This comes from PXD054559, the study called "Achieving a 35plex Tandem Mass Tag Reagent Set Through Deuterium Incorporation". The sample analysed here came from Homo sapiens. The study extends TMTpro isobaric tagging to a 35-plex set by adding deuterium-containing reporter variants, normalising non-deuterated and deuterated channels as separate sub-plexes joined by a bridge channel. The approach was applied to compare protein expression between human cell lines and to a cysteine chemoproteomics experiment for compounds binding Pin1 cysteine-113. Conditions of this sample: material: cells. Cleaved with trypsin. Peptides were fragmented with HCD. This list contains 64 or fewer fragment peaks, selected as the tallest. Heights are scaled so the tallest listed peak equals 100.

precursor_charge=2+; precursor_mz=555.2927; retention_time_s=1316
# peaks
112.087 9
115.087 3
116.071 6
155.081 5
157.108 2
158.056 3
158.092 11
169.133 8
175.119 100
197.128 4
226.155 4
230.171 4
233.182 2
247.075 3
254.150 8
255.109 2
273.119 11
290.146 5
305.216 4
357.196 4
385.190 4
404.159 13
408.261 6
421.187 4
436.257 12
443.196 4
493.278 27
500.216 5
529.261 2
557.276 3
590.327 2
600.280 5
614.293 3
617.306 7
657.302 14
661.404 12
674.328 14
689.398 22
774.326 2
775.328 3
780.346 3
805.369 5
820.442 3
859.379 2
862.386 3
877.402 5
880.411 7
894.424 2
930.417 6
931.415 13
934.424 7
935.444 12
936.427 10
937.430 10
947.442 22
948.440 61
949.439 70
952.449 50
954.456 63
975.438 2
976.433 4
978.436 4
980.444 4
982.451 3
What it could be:
1) [+304.2071]-MGPVMDR: 0.99
Modifications: a TMTpro tag on the N-terminus
Calculated monoisotopic mass: 1108.5694 Da
Precursor error: +1.3 ppm
Explained intensity: 41%
Bond coverage: 6 of 6
Species: Homo sapiens
Residues the ladder does not order: none
What each peak is:
112.09,imm. R-NH3
157.11,y1-H2O
158.09,y1-NH3
175.12,y1
254.15,int(GPV)
273.12,y2-NH3
290.15,y2
305.22,cleaved tag
385.19,int(GPVM)
404.16,y3-NH3
408.26,a1
421.19,y3
436.26,b1
443.20,int(PVMD)
493.28,b2
590.33,b3
600.28,y5-NH3
617.31,y5
657.30,y6-NH3
661.40,a4
674.33,y6
689.40,b4
820.44,b5